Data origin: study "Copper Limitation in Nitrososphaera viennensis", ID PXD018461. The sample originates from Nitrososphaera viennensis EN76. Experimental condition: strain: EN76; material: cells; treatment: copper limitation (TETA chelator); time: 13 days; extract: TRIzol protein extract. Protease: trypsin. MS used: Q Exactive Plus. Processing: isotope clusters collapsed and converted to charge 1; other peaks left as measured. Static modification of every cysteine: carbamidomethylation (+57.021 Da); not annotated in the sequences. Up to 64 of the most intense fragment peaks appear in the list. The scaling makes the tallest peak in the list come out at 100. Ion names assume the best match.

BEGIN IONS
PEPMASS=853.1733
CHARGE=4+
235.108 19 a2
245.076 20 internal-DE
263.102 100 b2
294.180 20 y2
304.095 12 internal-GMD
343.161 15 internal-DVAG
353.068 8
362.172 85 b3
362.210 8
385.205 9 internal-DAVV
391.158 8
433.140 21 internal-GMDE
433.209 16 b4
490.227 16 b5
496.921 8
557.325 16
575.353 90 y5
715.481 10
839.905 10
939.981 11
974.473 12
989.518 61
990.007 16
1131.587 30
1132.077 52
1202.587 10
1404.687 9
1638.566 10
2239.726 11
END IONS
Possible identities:
1. FDVAGIGMDEIDAVVLSHAHMDHAGFVPALFK - 60%
Observed mass: 3408.664 Da